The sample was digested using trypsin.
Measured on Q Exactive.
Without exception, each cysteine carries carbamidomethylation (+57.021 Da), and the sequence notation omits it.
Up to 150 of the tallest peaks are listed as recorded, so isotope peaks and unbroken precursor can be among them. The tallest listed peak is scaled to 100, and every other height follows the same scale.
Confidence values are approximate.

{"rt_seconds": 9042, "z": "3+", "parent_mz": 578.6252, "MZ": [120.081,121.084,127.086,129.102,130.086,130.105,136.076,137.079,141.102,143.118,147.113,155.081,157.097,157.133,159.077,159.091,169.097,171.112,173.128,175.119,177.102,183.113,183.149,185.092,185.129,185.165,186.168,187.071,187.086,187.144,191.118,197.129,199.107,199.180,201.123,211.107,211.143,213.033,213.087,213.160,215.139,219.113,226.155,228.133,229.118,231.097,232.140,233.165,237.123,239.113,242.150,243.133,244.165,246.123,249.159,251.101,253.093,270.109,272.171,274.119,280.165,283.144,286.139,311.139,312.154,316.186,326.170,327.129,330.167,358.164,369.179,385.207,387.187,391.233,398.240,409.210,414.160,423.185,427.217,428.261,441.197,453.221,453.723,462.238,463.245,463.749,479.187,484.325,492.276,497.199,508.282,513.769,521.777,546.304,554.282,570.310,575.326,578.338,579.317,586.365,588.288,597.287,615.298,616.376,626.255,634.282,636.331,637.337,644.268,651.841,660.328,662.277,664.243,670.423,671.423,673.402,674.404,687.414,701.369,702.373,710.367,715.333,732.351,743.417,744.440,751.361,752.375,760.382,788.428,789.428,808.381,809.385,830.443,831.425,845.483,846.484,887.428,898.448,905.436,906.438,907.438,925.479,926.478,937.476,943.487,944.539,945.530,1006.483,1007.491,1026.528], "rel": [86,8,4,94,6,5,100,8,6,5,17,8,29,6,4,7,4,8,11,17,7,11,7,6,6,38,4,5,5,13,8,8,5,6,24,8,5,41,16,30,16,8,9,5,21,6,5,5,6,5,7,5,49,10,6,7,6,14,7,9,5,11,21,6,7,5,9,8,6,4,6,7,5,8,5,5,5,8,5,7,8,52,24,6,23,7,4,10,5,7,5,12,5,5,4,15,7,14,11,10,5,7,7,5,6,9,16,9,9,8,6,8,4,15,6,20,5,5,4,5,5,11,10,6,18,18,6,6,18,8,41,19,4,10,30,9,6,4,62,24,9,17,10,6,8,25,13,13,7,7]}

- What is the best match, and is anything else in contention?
  GVEVETITPGDGSTFPK
Confidence: very high, 99%

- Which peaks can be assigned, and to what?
  120.081 = Imm-F | 121.084 = Imm-F isotope | 129.102 = a2 | 130.086 = y1-NH3 | 130.105 = a2 isotope | 147.113 = y1 | 157.097 = b2 | 226.155 = y2-H2O | 244.165 = y2 | 270.109 = int PGD | 286.139 = b3 | 312.154 = int VET-H2O | 316.186 = int TIT | 327.129 = int PGDG | 330.167 = int VET | 385.207 = b4 | 391.233 = y3 | 414.160 = int PGDGS | 453.221 = y9++ | 453.723 = y9++ isotope | 597.287 = b6-H2O | 615.298 = b6 | 636.331 = y6 | 637.337 = y6 isotope | 710.367 = b7-H2O | 751.361 = y7 | 808.381 = y8 | 809.385 = y8 isotope | 887.428 = y9-H2O | 905.436 = y9 | 906.438 = y9 isotope | 907.438 = y9 2nd isotope | 1006.483 = y10 | 1007.491 = y10 isotope

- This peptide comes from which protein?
  peptidylprolyl isomerase (fkbp1aa, Q6PBJ8), residues 2 to 18.